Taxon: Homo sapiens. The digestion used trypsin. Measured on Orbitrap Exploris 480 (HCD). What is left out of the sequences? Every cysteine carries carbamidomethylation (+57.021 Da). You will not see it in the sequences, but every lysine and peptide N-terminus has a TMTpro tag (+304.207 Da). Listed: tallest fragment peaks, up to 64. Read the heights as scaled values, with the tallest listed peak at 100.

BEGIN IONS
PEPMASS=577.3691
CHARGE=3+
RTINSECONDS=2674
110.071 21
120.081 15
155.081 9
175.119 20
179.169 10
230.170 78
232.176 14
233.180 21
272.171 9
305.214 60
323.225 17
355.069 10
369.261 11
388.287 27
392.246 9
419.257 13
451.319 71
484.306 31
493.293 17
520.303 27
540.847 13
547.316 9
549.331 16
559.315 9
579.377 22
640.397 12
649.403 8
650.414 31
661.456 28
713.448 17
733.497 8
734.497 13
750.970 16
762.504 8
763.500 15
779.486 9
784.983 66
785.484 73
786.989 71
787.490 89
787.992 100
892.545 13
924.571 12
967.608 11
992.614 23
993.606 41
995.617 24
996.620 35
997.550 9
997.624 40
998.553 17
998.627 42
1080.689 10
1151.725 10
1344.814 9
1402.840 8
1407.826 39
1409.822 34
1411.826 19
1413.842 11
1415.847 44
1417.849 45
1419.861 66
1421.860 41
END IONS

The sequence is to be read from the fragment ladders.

Precursor at m/z 577.3691 and 3+, hence neutral mass 1729.085 Da.

Beginning at water plus a proton (19.018), read the y ions from the C-terminus:
y1 451.319: +432.301 = K(+304.21)
y2 579.377: +128.058 = Q
y3 650.414: +71.037 = A
y4 763.500: +113.086 = L/I
y5 892.545: +129.045 = E
From the last y ion to the whole peptide (MH+): 837.55 = a gap (could be K(+304.21) + T, after taking off the terminal +304.21, in either order)

b fragments, read from the N-terminus, starting with one proton (1.007):
b ion 967.608: +966.601 = a gap, left open
b ion 1080.689: +113.081 = L/I
b ion 1151.725: +71.036 = A
From the last b ion up to MH+ less water: 560.36 = a gap (could be K(+304.21) + Q, in either order)

So far the sequence reads [gap 837.55]ELAQK, with masses in place of the unread parts. Any L could be I.

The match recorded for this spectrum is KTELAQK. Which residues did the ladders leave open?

837.55 = [TMTpro]-K[TMTpro]T (calculated 837.557)
Peptide mass: 1729.092 Da (calculated).

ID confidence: 99%
Annotated peaks:
y1: 451.32
y2: 579.38
y3: 650.41
y4: 763.50
y5: 892.55
b1(2+): 369.26
b3: 967.61
b3(2+): 484.31
b4: 1080.69
b4(2+): 540.85
b5: 1151.73
b6(2+): 640.40
intact tag: 305.21